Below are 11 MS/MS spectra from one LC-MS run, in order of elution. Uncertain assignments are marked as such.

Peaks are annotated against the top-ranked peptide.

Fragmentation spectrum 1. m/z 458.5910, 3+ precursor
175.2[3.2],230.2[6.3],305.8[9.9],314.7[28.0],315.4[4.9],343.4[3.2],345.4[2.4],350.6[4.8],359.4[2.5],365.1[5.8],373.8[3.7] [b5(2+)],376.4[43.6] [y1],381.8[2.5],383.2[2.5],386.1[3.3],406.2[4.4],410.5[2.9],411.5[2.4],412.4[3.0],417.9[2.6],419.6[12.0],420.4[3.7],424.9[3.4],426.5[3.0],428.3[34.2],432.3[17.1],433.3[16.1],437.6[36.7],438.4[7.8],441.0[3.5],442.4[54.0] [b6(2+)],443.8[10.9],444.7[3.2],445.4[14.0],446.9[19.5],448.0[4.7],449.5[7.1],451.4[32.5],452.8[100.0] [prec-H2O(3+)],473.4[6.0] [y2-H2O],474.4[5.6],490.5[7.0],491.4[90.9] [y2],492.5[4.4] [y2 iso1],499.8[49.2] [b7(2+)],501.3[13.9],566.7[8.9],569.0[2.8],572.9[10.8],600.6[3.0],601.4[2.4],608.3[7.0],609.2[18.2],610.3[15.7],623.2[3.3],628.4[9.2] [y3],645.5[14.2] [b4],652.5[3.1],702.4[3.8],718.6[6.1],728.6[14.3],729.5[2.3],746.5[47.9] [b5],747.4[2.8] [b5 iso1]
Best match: (tmt)-PFGNTHN(deam)K(tmt) - 0.98
Elemental formula: C56[13C]8H98N14[15N]2O17 | Precursor error: +0.5 ppm | Explained intensity: 48% | Cleavages seen: 4 of 7 | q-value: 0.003 | Protein: Creatine kinase M-type (Ckm, P07310) | Location: 2-9 | Precursor neutral mass: 1372.751 Da

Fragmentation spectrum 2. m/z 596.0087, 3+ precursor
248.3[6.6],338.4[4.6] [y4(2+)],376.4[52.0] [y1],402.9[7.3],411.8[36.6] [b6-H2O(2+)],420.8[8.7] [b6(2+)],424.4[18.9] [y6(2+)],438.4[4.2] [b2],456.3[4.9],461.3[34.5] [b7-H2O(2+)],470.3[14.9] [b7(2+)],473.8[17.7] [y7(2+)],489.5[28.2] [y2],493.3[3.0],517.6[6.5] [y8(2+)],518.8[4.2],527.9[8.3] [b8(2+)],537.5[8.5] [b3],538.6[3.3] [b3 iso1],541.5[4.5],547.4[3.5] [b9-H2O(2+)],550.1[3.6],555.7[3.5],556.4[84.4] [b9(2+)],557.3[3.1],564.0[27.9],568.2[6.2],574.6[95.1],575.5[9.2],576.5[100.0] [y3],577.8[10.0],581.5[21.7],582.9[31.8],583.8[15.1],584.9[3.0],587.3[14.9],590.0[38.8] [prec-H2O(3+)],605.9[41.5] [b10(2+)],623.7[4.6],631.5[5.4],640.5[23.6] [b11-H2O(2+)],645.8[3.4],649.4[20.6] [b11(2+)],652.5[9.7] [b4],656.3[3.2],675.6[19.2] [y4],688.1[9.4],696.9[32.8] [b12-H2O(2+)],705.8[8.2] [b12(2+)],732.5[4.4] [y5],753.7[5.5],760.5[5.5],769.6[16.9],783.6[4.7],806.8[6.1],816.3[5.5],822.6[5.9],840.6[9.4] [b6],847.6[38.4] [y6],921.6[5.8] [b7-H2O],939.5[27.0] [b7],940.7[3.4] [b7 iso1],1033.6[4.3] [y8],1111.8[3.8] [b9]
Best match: (tmt)-HAVDTSVN(deam)GVSIK(tmt) - 0.99
Elemental formula: C72[13C]8H134N18[15N]2O25 | Precursor error: +0.3 ppm | Explained intensity: 67% | Cleavages seen: 11 of 12 | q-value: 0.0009 | Protein: Inter-alpha-trypsin inhibitor heavy chain H1 (Itih1, Q61702) | Location: 39-51 | Precursor neutral mass: 1785.004 Da

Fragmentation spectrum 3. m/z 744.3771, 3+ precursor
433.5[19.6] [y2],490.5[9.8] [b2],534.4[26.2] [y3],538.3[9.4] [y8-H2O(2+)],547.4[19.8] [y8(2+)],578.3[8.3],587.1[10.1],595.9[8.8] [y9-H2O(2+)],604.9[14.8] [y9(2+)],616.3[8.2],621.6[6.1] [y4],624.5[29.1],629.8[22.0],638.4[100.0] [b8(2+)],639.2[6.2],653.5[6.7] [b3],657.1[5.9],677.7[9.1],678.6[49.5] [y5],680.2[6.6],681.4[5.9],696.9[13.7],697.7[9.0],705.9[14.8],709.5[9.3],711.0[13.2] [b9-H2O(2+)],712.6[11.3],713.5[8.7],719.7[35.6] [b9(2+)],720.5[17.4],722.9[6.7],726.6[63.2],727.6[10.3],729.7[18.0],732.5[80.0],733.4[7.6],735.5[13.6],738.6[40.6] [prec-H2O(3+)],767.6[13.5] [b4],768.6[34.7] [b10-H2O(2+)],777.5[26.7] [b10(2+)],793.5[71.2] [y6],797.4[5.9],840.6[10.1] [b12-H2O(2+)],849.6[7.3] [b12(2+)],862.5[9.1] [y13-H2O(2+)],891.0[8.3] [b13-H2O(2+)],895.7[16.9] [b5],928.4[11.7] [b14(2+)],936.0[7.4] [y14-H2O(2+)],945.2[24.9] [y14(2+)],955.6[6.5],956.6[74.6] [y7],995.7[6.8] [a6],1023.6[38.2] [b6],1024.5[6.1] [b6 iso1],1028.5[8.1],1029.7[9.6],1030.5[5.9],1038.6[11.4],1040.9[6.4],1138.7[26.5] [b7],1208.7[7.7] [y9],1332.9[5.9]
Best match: (tmt)-IFYNQQN(deam)HYDGSTGK(tmt) - 0.85; or (tmt)-IFYN(deam)QQNHYDGSTGK(tmt) - 0.10
Elemental formula: C94[13C]8H149N23[15N]2O31 | Precursor error: +1.5 ppm | Explained intensity: 63% | Cleavages seen: 14 of 14 | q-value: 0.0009 | Precursor neutral mass: 2230.109 Da

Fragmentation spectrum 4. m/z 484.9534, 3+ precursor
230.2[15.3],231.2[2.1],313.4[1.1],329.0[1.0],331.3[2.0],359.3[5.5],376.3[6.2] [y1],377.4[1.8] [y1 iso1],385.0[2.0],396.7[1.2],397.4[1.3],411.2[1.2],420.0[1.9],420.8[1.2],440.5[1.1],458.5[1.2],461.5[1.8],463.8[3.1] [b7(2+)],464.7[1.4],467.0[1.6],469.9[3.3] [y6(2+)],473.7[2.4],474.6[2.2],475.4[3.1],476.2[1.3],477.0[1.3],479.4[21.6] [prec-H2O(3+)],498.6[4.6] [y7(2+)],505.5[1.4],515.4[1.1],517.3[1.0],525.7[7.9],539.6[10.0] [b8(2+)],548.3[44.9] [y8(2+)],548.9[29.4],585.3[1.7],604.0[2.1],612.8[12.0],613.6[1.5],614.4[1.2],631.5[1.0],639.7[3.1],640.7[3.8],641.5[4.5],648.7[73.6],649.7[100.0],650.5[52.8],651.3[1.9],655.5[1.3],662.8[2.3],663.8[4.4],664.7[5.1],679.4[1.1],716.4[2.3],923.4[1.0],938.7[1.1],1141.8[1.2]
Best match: (tmt)-EVGVALQEK(tmt) and a sodium ion in place of a proton (+21.982 Da), position not fixed by the fragments - 0.90
Protein: Aldo-keto reductase family 1 member B1 (Akr1b1, P45376) | Location: 54-62 | Precursor neutral mass: 1451.838 Da

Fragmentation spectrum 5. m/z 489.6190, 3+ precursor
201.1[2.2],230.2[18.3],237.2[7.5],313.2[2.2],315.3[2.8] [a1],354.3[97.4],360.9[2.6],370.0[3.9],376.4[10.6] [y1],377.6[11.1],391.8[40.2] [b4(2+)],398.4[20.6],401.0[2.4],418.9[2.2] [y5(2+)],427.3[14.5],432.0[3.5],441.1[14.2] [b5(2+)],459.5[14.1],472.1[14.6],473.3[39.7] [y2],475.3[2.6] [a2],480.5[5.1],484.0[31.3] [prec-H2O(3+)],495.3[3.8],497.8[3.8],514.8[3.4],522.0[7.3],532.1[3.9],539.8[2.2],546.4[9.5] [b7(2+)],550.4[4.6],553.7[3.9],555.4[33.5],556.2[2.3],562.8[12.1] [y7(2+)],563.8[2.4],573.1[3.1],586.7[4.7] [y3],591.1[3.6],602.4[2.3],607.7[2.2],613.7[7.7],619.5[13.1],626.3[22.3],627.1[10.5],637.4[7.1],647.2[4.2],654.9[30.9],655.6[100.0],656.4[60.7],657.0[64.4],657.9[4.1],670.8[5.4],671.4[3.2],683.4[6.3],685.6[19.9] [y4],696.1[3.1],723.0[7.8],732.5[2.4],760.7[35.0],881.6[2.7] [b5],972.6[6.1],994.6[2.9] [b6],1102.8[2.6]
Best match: (tmt)-IC(cam)QEVLPK(tmt) with a sodium ion in place of a proton (+21.982 Da) (unlocalised) - 0.40
Precursor neutral mass: 1465.835 Da

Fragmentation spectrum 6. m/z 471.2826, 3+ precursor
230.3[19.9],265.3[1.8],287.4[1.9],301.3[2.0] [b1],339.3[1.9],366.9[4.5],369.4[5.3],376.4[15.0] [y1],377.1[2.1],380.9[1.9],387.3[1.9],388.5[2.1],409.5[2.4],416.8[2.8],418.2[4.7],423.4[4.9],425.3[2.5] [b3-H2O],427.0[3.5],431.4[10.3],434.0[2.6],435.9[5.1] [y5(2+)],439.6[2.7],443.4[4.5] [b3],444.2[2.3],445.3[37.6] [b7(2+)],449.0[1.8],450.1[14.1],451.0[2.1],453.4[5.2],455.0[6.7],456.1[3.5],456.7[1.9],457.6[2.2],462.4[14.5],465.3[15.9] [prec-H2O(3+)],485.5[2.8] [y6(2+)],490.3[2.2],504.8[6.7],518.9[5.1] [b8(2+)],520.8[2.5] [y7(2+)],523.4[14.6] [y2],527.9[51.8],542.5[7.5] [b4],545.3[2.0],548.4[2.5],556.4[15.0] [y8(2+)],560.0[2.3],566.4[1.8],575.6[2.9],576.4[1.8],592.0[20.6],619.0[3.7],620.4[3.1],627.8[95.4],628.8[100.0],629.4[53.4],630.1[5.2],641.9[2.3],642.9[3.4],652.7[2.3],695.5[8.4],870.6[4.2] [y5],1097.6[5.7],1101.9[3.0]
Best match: (tmt)-AAAVPVEFK(tmt) and a sodium ion in place of a proton (+21.982 Da), position not fixed by the fragments - 0.40
Precursor neutral mass: 1410.826 Da

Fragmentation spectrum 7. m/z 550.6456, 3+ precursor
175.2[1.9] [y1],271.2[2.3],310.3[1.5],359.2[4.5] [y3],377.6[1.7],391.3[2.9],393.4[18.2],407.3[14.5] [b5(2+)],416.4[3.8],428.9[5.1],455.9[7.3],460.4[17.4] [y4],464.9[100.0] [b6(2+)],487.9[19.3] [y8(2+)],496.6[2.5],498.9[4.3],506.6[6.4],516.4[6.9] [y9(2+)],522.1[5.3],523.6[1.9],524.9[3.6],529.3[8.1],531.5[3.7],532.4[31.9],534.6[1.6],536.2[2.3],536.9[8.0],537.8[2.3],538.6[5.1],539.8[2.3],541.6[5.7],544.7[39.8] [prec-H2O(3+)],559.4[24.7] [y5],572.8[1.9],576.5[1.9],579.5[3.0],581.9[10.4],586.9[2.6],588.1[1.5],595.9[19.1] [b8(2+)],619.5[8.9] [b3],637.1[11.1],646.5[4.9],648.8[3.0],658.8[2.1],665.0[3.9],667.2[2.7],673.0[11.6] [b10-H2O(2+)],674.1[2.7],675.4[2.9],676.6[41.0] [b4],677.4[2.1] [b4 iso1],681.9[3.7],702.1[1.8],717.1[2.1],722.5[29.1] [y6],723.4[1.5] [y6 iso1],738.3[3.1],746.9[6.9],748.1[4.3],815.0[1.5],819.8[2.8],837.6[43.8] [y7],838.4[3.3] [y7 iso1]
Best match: (tmt)-LYLGHN(deam)YVTAIR - 0.99
Elemental formula: C74[13C]4H121N18[15N]O20 | Precursor error: +0.6 ppm | Explained intensity: 64% | Cleavages seen: 8 of 11 | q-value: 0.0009 | Protein: Serotransferrin (Tf, Q921I1) | Location: 332-343 | Precursor neutral mass: 1648.915 Da

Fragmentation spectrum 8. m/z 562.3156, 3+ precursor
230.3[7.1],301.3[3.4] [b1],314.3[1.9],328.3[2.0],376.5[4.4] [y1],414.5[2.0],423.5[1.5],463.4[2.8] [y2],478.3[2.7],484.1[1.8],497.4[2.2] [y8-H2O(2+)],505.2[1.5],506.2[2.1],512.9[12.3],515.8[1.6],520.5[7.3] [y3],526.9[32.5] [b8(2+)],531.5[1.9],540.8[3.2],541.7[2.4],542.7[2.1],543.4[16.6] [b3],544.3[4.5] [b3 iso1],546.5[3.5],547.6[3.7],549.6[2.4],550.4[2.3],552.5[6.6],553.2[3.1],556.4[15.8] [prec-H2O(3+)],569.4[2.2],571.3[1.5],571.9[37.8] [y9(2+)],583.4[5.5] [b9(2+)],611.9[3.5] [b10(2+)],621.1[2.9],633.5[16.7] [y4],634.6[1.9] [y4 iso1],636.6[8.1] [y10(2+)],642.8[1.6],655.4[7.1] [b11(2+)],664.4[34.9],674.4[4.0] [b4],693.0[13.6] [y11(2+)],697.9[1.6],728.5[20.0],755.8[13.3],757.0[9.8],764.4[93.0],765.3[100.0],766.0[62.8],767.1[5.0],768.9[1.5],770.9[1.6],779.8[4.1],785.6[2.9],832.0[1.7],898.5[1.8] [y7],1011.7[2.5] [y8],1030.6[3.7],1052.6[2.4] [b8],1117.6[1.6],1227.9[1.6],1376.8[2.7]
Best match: (tmt)-AIEMLGGELGSK(tmt) with a sodium ion in place of a proton (+21.982 Da) (unlocalised) - 0.90
Protein: Fumarate hydratase, mitochondrial (Fh, P97807) | Location: 158-169 | Precursor neutral mass: 1683.925 Da

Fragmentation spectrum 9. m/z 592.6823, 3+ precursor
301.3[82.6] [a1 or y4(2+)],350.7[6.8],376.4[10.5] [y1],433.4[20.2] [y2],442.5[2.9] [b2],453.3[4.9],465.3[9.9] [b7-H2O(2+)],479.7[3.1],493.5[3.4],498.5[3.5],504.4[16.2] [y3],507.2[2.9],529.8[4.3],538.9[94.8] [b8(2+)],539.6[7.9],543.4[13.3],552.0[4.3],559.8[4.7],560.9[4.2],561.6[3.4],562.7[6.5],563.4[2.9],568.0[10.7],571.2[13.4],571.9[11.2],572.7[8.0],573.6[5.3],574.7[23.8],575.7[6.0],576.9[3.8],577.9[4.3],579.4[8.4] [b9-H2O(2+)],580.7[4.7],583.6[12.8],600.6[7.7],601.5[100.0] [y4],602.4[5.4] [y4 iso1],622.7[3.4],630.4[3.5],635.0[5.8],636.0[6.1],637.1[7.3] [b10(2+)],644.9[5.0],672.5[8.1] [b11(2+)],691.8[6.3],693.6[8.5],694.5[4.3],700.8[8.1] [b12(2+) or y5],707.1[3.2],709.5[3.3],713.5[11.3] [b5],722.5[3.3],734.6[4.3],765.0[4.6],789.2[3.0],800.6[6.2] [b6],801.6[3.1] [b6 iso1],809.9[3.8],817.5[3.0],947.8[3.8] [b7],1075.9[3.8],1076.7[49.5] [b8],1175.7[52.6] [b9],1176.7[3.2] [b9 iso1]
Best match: (tmt)-VLN(deam)GVSFEVPAGK(tmt) - 0.95
Elemental formula: C76[13C]8H136N16[15N]2O23 | Precursor error: +0.9 ppm | Explained intensity: 66% | Cleavages seen: 9 of 12 | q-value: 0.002 | Protein: Iron-sulfur clusters transporter ABCB7, mitochondrial (Abcb7, Q61102) | Location: 487-499 | Precursor neutral mass: 1775.025 Da

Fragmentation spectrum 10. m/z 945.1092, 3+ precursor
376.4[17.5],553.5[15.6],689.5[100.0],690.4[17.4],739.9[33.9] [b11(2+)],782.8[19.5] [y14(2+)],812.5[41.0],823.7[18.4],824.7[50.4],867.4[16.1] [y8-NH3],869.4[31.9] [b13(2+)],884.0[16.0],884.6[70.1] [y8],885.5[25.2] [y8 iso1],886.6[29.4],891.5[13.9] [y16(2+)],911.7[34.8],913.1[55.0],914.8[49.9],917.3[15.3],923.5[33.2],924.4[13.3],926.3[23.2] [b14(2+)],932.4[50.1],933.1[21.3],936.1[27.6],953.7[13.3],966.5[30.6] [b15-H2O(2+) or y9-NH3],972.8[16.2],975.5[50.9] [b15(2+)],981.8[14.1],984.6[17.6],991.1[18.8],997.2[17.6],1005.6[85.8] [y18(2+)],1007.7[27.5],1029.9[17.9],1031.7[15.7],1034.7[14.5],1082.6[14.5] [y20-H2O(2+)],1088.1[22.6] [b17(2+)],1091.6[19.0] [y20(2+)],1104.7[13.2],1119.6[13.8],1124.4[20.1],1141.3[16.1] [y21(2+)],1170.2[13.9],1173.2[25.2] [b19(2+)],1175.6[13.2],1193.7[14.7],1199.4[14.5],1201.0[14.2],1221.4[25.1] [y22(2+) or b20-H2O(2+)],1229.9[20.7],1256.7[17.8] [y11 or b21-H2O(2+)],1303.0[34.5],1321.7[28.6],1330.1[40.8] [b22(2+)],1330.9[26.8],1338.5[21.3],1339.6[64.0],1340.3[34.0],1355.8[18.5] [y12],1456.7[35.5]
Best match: (tmt)-YC(cam)VGDEVSMADVC(cam)LVPQVANAER and a sodium ion in place of a proton (+21.982 Da), position not fixed by the fragments - 0.40
Precursor neutral mass: 2832.306 Da

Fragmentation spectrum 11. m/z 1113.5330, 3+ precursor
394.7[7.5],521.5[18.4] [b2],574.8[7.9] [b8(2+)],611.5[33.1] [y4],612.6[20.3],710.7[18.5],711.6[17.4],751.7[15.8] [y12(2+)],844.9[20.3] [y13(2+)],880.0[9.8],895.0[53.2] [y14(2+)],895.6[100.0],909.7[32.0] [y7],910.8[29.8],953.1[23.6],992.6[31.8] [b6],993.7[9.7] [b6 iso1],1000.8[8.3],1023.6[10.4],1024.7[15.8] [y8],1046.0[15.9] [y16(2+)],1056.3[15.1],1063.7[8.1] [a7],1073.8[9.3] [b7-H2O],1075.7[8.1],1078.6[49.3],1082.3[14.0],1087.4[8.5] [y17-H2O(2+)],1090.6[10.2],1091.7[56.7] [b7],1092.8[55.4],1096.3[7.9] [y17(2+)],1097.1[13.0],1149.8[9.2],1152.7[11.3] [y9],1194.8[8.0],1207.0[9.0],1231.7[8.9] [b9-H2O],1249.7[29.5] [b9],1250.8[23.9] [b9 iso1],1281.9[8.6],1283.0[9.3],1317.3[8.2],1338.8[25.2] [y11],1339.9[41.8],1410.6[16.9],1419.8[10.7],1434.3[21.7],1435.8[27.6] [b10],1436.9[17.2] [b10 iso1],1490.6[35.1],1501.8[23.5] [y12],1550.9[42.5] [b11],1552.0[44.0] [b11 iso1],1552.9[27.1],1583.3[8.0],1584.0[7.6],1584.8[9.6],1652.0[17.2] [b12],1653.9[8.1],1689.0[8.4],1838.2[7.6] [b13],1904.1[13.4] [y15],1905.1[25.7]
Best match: (tmt)-QYPC(cam)TLVGTWN(deam)TWYGEQDQAVHLWR - 0.98
Elemental formula: C150[13C]4H217N38[15N]O43S | Precursor error: -1.4 ppm | Explained intensity: 48% | Cleavages seen: 14 of 24 | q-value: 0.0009 | Protein: Protein NipSnap homolog 2 (Nipsnap2, O55126) | Location: 100-124 | Precursor neutral mass: 3337.577 Da

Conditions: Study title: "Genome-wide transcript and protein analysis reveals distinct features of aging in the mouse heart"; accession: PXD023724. This one is from Mus musculus. Whole hearts lysed in SDS buffer, reduced/alkylated, methanol/chloroform precipitated, Lys-C/trypsin digested, TMT 10-plex labelled, basic reversed-phase fractionated into 24 fractions, LC-MS/MS on Orbitrap Fusion. The sample: strain: Diversity Outbred; material: heart; mixed in run: 10 mice of ages 6, 12 and 18 months, both sexes. The proteins underwent trypsin digestion. Fragment spectra were generated by CID and measured on Orbitrap Fusion. Fragment masses are of low resolution, good to about 0.5 m/z.